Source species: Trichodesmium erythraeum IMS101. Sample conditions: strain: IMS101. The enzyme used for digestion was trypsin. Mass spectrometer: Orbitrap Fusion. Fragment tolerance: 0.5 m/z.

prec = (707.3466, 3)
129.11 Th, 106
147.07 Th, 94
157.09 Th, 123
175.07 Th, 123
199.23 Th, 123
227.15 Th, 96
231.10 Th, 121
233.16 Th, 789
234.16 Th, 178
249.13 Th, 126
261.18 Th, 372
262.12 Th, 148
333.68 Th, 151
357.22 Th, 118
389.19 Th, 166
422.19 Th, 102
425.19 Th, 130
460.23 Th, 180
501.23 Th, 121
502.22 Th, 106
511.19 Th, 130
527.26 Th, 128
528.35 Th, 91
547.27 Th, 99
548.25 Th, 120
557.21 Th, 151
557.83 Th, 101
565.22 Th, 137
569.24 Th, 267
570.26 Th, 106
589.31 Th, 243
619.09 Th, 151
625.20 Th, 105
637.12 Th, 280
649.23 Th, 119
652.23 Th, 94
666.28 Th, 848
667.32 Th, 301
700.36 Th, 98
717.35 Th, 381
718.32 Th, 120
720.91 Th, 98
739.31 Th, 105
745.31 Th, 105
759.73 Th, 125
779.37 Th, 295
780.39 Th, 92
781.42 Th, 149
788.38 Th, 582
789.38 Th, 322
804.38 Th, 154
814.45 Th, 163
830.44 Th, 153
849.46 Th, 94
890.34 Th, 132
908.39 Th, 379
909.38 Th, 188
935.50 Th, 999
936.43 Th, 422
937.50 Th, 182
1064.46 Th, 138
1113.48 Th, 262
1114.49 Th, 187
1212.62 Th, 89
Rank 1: YILHSAENQGVELPFSC(cam)R
Probability: 99%
Elemental formula: C93H142N26O29S | Monoisotopic mass: 2119.0157 Da | Explained intensity: 39% | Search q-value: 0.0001 | Protein: Ferredoxin (2Fe-2S) (Tery_0754, Q117Z2) | Position in protein: 27-44 | Organism: Trichodesmium erythraeum | Residues the ladder does not order: Y1-H4, S5-E7, N8-Q9, S16-C17
Interpreted peaks: 175.07 y1 | 422.19 y3 | 569.24 y4 | 666.28 y5 | 333.68 y5²⁺ | 779.37 y6 | 908.39 y7 | 1064.46 y9 | 527.26 b4 | 814.45 b7 | 1113.48 b10 | 557.21 b10²⁺ | 1212.62 b11 | 157.09 y1-H2O | 649.23 y5-NH3 | 788.38 y14-H2O²⁺ | 548.25 b10-H2O²⁺ | 249.13 a2 | 570.26 y4 isotope | 667.32 y5 isotope | 780.39 y6 isotope | 909.38 y7 isotope | 1114.49 b10 isotope